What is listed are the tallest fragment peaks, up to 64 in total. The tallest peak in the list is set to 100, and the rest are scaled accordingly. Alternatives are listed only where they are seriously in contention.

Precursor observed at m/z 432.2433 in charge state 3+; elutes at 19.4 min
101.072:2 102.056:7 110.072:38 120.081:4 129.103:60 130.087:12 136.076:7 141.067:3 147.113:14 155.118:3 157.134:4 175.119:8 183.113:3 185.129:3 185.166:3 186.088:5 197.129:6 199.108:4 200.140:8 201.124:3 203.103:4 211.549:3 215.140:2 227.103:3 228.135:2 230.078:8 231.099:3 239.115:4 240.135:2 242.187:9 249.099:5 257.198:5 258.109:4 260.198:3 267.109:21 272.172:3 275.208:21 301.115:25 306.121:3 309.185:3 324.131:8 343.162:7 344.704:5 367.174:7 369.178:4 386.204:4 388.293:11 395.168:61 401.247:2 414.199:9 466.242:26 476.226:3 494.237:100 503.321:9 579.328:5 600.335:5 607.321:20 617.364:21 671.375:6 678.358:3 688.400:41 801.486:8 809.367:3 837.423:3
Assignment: HEGAVIANDIKK - 0.99
Modifications: none; Theoretical neutral mass: 1293.7041 Da; Explained intensity: 87%
Labelled peaks: 102.056 [E immonium]; 110.072 [H immonium]; 129.103 [y1-H2O]; 130.087 [y1-NH3]; 147.113 [y1]; 157.134 [internal IA-CO]; 185.129 [internal IA]; 186.088 [internal AN]; 228.135 [internal GAV]; 230.078 [internal ND]; 239.115 [a2]; 242.187 [internal IK]; 249.099 [b2-H2O]; 257.198 [y2-H2O]; 258.109 [internal EGA]; 267.109 [b2]; 275.208 [y2]; 301.115 [internal AND]; 306.121 [b3-H2O]; 309.185 [y5 2+]; 324.131 [b3]; 343.162 [internal NDI]; 344.704 [y6 2+]; 367.174 [a4]; 388.293 [y3]; 395.168 [b4]; 401.247 [y7 2+]; 414.199 [internal IAND]; 466.242 [a5]; 476.226 [b5-H2O]; 494.237 [b5]; 503.321 [y4]; 579.328 [y11 2+]; 600.335 [y5-NH3]; 607.321 [b6]; 617.364 [y5]; 671.375 [y6-NH3]; 678.358 [b7]; 688.400 [y6]; 801.486 [y7]

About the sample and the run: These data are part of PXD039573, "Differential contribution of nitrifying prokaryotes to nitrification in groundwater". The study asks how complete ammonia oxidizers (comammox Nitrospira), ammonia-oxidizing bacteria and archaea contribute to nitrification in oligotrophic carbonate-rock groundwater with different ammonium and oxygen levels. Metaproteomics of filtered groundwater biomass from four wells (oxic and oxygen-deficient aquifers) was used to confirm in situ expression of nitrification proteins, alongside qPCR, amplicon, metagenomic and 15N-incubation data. Experimental condition: material: groundwater filter biomass (0.2 µm); setting: karstic carbonate rock aquifer groundwater; extract: phenol-chloroform protein extract, in-gel tryptic digest. The peptides come from proteins digested with trypsin. Peptides were fragmented with HCD and the spectra were recorded on Q Exactive HF.